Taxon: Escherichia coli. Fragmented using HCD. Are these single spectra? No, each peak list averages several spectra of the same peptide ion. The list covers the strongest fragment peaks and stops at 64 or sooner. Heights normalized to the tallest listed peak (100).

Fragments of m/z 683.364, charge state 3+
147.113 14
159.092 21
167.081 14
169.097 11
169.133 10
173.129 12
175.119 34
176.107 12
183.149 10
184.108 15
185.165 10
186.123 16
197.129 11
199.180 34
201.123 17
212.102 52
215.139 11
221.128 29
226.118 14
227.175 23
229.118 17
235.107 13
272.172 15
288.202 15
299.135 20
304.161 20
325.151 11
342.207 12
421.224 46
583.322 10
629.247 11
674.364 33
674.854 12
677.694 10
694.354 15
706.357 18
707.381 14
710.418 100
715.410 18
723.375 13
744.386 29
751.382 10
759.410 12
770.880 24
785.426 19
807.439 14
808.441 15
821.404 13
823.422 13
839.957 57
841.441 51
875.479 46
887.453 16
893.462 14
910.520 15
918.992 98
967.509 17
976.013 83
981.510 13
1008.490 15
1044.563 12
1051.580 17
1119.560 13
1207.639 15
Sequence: PNSAGSDIRVPLPPLTEER
Certainty: 0.99
Next best: -
Elemental formula: C88H146N26O30
Calculated monoisotopic mass: 2047.0698 Da
Matched intensity: 57%
Species: Escherichia coli
Order taken from the database: G5-D7, I8-V10, P11-L12, P14-T16
Annotated peaks: 175.119 y1; 304.161 y2; 744.386 y6; 841.441 y7; 421.224 y7++; 1051.580 y9; 710.418 y12++; 839.957 y15++; 875.479 y16++; 918.992 y17++; 976.013 y18++; 212.102 b2; 299.135 b3; 629.247 b7; 1207.639 b12; 808.441 b16++; 823.422 y7-H2O; 967.509 y18-NH3++; 184.108 a2; 169.133 int. VP-CO; 197.129 int. VP; 201.123 int. DI-CO; 215.139 int. LT; 229.118 int. DI